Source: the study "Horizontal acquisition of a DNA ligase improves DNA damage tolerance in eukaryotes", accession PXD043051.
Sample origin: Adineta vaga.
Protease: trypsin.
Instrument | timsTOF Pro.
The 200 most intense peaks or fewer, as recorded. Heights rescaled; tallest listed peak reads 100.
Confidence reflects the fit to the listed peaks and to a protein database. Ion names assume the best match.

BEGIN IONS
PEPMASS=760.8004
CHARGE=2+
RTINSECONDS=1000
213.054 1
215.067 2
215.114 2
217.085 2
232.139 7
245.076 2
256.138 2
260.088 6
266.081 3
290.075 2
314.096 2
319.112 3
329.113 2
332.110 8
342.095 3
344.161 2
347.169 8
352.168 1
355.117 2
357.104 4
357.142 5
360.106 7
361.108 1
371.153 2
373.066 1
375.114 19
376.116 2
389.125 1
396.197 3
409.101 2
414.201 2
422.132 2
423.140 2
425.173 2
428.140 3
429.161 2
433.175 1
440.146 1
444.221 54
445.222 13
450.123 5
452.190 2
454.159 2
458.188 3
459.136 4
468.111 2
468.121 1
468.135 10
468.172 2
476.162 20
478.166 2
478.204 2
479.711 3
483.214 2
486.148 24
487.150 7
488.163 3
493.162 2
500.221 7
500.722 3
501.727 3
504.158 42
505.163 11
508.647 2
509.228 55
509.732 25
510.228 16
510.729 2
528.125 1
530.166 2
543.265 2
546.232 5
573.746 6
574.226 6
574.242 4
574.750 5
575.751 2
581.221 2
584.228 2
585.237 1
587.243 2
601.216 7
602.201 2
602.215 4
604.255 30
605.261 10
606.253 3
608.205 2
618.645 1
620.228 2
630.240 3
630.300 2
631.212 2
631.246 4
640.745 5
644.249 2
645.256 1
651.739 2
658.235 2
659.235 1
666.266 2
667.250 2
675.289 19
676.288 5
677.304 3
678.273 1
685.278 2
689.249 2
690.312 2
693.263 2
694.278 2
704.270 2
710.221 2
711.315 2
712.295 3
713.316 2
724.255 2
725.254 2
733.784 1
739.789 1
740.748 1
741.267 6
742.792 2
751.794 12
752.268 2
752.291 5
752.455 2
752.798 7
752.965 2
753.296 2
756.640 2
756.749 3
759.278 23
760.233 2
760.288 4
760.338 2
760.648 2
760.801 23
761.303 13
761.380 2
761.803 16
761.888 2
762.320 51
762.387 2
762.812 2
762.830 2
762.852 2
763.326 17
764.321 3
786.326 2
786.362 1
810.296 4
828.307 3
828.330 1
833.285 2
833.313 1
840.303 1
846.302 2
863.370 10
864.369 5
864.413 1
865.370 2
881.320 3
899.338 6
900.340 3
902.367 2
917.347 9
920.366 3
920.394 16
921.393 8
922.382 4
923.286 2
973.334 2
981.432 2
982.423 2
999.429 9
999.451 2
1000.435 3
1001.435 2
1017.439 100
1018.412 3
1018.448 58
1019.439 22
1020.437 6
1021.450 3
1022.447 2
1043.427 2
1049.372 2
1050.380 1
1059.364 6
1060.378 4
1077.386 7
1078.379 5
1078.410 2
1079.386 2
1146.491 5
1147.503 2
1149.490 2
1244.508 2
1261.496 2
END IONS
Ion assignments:
| m/z | ion |
|---|---|
| 232.139 | y2 |
| 347.169 | y3 |
| 444.221 | y4 |
| 604.255 | y5 |
| 675.289 | y6 |
| 863.370 | y8 |
| 920.394 | y9 |
| 1017.439 | y10 |
| 509.228 | y10++ |
| 1146.491 | y11 |
| 573.746 | y11++ |
| 1261.496 | y12 |
| 260.088 | b3 |
| 375.114 | b4 |
| 504.158 | b5 |
| 601.216 | b6 |
| 658.235 | b7 |
| 846.302 | b9 |
| 917.347 | b10 |
| 1077.386 | b11 |
| 215.114 | y2-NH3 |
| 902.367 | y9-H2O |
| 452.190 | y9-NH3++ |
| 999.429 | y10-H2O |
| 500.221 | y10-H2O++ |
| 1244.508 | y12-NH3 |
| 666.266 | y13-NH3++ |
| 694.278 | y14-H2O++ |
| 357.104 | b4-H2O |
| 486.148 | b5-H2O |
| 741.267 | b8-H2O |
| 828.307 | b9-H2O |
| 899.338 | b10-H2O |
| 1059.364 | b11-H2O |
| 476.162 | a5 |
| 630.240 | a7 |
| 751.794 | prec-H2O++ |
| 760.801 | prec++ |
| 245.076 | int. DE |
| 332.110 | int. SDE |
| 414.201 | int. PGTSA |
| 429.161 | int. SDEP |
| 376.116 | b4 iso1 |
| 445.222 | y4 iso1 |
| 487.150 | b5-H2O iso1 |
| 500.722 | y10-H2O++ iso1 |
| 505.163 | b5 iso1 |
| 509.732 | y10++ iso1 |
| 510.228 | y10++ iso2 |
| 510.729 | y10++ iso3 |
| 602.215 | b6 iso1 |
| 605.261 | y5 iso1 |
| 659.235 | b7 iso1 |
| 676.288 | y6 iso1 |
| 752.291 | prec-H2O++ iso1 |
| 752.798 | prec-H2O++ iso2 |
| 753.296 | prec-H2O++ iso3 |
| 761.303 | prec++ iso1 |
| 761.803 | prec++ iso2 |
| 864.369 | y8 iso1 |
| 865.370 | y8 iso2 |
| 900.340 | b10-H2O iso1 |
| 921.393 | y9 iso1 |
| 1000.435 | y10-H2O iso1 |
| 1001.435 | y10-H2O iso2 |
| 1018.448 | y10 iso1 |
| 1147.503 | y11 iso1 |
Sequence: DGSDEPGTSAC[Carbamidomethyl]PN[Deamidated]GR - secure
Mods: carbamidomethylation on C11 and deamidation on N13; Chemical formula: C57H89N19O28S; Theoretical neutral mass: 1519.5845 Da; Precursor mass error: +1.1 ppm; Intensity explained: 65%; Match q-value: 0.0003; Residues the ladder does not order: D1-S3, T8-S9, G14-R15